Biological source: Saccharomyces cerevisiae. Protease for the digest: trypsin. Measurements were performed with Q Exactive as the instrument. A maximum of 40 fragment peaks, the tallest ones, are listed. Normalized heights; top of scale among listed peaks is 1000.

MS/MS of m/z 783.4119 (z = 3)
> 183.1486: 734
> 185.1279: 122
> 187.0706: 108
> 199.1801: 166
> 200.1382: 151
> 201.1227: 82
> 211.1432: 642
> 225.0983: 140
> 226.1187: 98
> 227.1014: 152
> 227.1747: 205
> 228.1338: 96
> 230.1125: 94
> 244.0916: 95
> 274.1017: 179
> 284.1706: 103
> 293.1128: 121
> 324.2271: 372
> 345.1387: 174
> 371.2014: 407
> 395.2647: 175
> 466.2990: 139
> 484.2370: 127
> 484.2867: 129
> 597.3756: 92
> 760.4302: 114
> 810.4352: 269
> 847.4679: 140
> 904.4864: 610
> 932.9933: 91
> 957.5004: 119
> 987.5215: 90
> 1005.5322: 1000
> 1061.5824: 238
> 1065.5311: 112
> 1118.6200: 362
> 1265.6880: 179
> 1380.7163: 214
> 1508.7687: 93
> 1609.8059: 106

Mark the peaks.
284.1706 -> y2 +HK | 371.2014 -> y3 +S | 484.2867 -> y4 +I | 597.3756 -> y5 +L | 760.4302 -> y6 +Y | 847.4679 -> y7 +S | 904.4864 -> y8 +G | 1005.5322 -> y9 +T | 1118.6200 -> y10 +I | 1265.6880 -> y11 +F | 1380.7163 -> y12 +D | 1508.7687 -> y13 +Q | 1609.8059 -> y14 +T | 932.9933 -> y17++ +IAA | 274.1017 -> b3 +SGE | 484.2370 -> b5 +PI | 987.5215 -> y9-H2O | 1065.5311 -> b11-H2O | 183.1486 -> internal PI-CO | 185.1279 -> internal IA | 187.0706 -> internal GE | 199.1801 -> internal II-CO | 201.1227 -> internal IS | 211.1432 -> internal PI | 225.0983 -> internal SH | 227.1014 -> internal EP | 227.1747 -> internal II | 230.1125 -> internal TQ | 244.0916 -> internal QD | 324.2271 -> internal PII | 345.1387 -> internal TQD | 395.2647 -> internal PIIA | 466.2990 -> internal PIIAA

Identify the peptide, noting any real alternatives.
1) SGEPIIAATQDFITGSYLISHK - high

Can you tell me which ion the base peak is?
m/z 1005.5322: y9, the last 9 residues (TGSYLISHK), charge 1+.

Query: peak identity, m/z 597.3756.
The peak at m/z 597.3756 is the ion y5, which here means the last 5 residues (LISHK), charge 1+.

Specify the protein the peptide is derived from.
DNA-directed RNA polymerase III subunit RPC1 (RPO31, P04051), residues 546 to 567.

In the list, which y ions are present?
y2, y3, y4, y5, y6, y7, y8, y9, y10, y11, y12, y13, y14 and y17.